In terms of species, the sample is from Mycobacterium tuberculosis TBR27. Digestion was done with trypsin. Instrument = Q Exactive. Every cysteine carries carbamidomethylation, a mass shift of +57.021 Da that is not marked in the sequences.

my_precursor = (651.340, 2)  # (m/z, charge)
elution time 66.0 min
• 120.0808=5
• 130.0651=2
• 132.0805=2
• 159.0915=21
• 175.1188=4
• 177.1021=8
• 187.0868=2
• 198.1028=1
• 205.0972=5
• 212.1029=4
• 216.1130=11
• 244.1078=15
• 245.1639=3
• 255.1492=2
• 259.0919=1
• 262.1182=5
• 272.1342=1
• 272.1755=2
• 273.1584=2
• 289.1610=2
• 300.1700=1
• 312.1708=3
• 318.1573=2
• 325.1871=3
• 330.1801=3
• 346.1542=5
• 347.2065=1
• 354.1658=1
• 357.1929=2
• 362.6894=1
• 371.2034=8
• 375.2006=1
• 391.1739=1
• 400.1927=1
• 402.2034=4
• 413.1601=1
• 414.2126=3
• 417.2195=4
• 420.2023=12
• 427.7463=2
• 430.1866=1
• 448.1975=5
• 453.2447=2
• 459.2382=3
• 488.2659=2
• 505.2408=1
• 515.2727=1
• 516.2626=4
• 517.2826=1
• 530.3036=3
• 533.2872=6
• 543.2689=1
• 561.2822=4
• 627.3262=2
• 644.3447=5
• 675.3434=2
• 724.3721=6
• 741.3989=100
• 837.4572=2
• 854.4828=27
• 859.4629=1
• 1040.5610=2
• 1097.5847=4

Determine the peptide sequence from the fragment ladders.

In neutral form, the 2+ precursor at m/z 651.340 has a mass of 1300.665 Da.

y series | from C-terminus | start H2O + H+ (19.018):
y1 175.1188: +156.1010 = R
y2 289.1610: +114.0422 = N
y3 417.2195: +128.0585 = Q
y4 530.3036: +113.0841 = L/I
y5 644.3447: +114.0411 = N
y6 741.3989: +97.0542 = P
y7 854.4828: +113.0839 = L/I
y8 1040.5610: +186.0782 = W
y9 1097.5847: +57.0237 = G
Gap from the last y ion to MH+: 204.09 = a gap that fits F + G (order open)

b series, read from the N-terminus, starting from a proton (1.007):
b2 205.0972: +204.0899 = a gap that fits F + G (order open)
b3 262.1182: +57.0210 = G
b4 448.1975: +186.0793 = W
b5 561.2822: +113.0847 = L/I

What the steps support is <gap 204.0899>GWLPNLQNR; they leave the rest open. Read L as L or I.

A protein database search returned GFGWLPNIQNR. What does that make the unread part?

GF weighs 204.090, for the gap of 204.0899.
Calculated mass 1300.668 Da; observed 1300.665 Da.

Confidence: near certain, 99%
Peak annotations: 175.1188 (y_1 +R), 289.1610 (y_2 +N), 417.2195 (y_3 +Q), 530.3036 (y_4 +I), 644.3447 (y_5 +N), 741.3989 (y_6 +P), 371.2034 (y_6++), 854.4828 (y_7 +L), 427.7463 (y_7++), 1040.5610 (y_8 +W), 1097.5847 (y_9 +G), 205.0972 (b_2 +GF), 262.1182 (b_3 +G), 448.1975 (b_4 +W), 561.2822 (b_5 +L), 272.1342 (y_2-NH3), 400.1927 (y_3-NH3), 627.3262 (y_5-NH3), 724.3721 (y_6-NH3), 362.6894 (y_6-NH3++), 837.4572 (y_7-NH3), 187.0868 (b_2-H2O), 244.1078 (b_3-H2O), 430.1866 (b_4-H2O), 543.2689 (b_5-H2O), 177.1021 (a_2), 420.2023 (a_4), 533.2872 (a_5), 212.1029 (internal PN), 272.1755 (internal WL-CO), 300.1700 (internal WL), 325.1871 (internal LPN), 357.1929 (internal GWL), 391.1739 (internal FGW), 453.2447 (internal PNIQ), 120.0808 (Imm-F), 159.0915 (Imm-W)